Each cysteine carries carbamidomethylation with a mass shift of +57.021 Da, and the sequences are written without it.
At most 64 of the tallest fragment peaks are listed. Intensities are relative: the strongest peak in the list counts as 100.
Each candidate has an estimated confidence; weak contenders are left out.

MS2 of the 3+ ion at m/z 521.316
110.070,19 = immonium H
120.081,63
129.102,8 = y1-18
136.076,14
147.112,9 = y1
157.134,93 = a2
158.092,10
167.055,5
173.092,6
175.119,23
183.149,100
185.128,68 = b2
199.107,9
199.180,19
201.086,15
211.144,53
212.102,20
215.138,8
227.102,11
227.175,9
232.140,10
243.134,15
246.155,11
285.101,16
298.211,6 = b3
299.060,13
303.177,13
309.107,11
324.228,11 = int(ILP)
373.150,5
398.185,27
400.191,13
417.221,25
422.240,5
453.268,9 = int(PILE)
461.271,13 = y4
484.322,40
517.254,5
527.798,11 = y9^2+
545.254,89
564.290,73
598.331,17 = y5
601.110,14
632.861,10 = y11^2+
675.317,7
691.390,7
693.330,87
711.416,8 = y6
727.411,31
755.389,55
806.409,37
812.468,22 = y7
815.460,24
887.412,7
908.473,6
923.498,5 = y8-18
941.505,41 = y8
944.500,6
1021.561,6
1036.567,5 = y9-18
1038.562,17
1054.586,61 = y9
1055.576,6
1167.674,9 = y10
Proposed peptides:
1) AILPILETLHSQVK: 99%
Calculated mass: 1560.9239 Da | Share of listed intensity explained: 29% | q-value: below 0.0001 | Protein: Dynactin subunit (SMACR_01640, A0A8S9A536) | Position in protein: 256-269 | Measured neutral mass: 1560.926 Da | Stretches of unproven order: A1-I2, S11-V13

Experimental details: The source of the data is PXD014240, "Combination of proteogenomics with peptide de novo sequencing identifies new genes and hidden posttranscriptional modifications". The sample originates from Sordaria macrospora. Recorded for this sample: strain: R19027 (wild type); genotype: wild type; genome: PRJNA391581; material: mycelium; time: 7 days; medium: BMM liquid medium; method: trypsin digestion, pH 8. The proteins were cleaved with trypsin.